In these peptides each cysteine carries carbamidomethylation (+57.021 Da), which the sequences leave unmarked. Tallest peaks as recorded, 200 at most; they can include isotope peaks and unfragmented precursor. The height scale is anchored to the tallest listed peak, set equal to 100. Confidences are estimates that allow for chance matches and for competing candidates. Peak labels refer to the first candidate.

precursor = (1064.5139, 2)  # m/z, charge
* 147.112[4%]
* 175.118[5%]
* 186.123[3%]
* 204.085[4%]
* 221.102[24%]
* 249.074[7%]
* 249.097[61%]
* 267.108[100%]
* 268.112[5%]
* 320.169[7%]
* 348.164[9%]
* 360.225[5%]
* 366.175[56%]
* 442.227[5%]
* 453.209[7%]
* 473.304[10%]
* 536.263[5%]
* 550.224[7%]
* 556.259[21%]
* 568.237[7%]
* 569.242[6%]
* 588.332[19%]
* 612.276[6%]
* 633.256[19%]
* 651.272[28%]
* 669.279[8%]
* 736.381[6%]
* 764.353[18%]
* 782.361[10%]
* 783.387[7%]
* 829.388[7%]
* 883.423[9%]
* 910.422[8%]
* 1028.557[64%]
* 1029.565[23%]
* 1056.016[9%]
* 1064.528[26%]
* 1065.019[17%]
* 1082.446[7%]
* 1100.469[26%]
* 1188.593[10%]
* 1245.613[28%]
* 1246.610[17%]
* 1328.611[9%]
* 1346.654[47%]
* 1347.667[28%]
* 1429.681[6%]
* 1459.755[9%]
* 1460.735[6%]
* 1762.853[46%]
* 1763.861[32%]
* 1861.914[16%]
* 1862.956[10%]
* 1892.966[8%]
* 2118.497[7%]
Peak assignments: 147.112 is y1 +K; 360.225 is y3 +NV; 473.304 is y4 +L; 588.332 is y5 +D; 1028.557 is y9; 1188.593 is y10 +C; 1245.613 is y11 +G; 1346.654 is y12 +T; 1459.755 is y13 +L; 1762.853 is y16 +SDT; 1861.914 is y17 +V; 267.108 is b2 +EH; 366.175 is b3 +V; 453.209 is b4 +S; 568.237 is b5 +D; 669.279 is b6 +T; 782.361 is b7 +L; 883.423 is b8 +T; 1100.469 is b10 +GC; 249.097 is b2-H2O; 348.164 is b3-H2O; 550.224 is b5-H2O; 651.272 is b6-H2O; 764.353 is b7-H2O; 1082.446 is b10-H2O; 1056.016 is parent-NH3++; 442.227 is internal-DLNV; 556.259 is internal-PTLED; 268.112 is b2 isotope; 1029.565 is y9 isotope; 1246.610 is y11 isotope; 1347.667 is y12 isotope; 1763.861 is y16 isotope
Best hit: EHVSDTLTGCPTLEDLNVK
Reliability: firm
Modifications: only the fixed ones; Elemental formula: C89H146N24O34S; Monoisotopic mass: 2127.0154 Da; Error: -1.0 ppm; Explained intensity: 79%; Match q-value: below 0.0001; From protein: NADH dehydrogenase [ubiquinone] 1 alpha subcomplex subunit 9, mitochondrial (MEDL_16880, A0A8S3R5Y8); Species: Mytilus edulis; Precursor neutral mass: 2127.013 Da; Residues the ladder does not order: E1-H2, P11-E14, N17-V18

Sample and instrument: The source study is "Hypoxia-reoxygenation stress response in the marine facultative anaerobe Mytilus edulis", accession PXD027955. Sampled organism(s): Mytilus edulis. Sample details: material: digestive gland mitochondria; extract: phosphoprotein enrichment; treatment: hypoxia-reoxygenation (10 min anoxia, 15 min reoxygenation). Proteins were proteolysed with trypsin. MS/MS acquired on Q Exactive.